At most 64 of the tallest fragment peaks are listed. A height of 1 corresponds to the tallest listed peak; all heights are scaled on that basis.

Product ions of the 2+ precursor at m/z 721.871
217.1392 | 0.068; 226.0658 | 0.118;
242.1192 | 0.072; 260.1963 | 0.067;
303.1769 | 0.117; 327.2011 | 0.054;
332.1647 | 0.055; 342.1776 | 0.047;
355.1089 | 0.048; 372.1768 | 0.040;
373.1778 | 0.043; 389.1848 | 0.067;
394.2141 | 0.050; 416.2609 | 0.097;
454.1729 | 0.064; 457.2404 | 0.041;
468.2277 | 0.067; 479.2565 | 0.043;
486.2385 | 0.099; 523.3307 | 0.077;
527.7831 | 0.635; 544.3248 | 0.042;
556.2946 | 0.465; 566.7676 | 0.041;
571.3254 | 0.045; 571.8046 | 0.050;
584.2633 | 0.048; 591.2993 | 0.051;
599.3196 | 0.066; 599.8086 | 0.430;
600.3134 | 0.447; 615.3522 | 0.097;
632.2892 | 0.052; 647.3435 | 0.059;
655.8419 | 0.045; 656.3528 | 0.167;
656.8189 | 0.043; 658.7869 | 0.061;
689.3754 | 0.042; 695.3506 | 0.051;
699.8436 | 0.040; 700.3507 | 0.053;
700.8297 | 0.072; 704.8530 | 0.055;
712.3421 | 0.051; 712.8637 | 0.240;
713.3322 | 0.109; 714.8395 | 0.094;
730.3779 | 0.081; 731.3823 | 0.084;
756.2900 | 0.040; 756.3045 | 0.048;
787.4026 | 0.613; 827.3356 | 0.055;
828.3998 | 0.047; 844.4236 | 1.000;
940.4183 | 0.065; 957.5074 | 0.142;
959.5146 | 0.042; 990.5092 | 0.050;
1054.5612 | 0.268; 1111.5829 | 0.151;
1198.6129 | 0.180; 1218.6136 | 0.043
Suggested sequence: MLSGPLGGDAQIAGR [near certain, 99%]
PTMs: none
Molecular formula: C60H103N19O20S
Calculated mass: 1441.7347 Da
Bond coverage: 11 of 14
Protein: Methylglyoxal synthase (mgsA, A0A444W5S6)
Neutral mass: 1441.727 Da
Order taken from the database: M1-L2, A13-R15
Assigned peaks:
303.1769	y3
416.2609	y4
544.3248	y5
615.3522	y6
730.3779	y7
787.4026	y8
844.4236	y9
957.5074	y10
479.2565	y10++
1054.5612	y11
527.7831	y11++
1111.5829	y12
556.2946	y12++
1198.6129	y13
599.8086	y13++
332.1647	b3
389.1848	b4
486.2385	b5
599.3196	b6
828.3998	b9
591.2993	y13-NH3++
647.3435	y14-H2O++
468.2277	b5-H2O
695.3506	b8-H2O
217.1392	a2
571.3254	a6
712.8637	prec-H2O++
600.3134	y13++ isotope

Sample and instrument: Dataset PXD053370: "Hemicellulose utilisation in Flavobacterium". The sample originates from Flavobacterium sp. F52. Experimental condition: strain: DSM2064 (UW101); material: whole cells; medium: minimal A medium with xyloglucan. The peptides result from digestion with trypsin. Instrument = Orbitrap Fusion.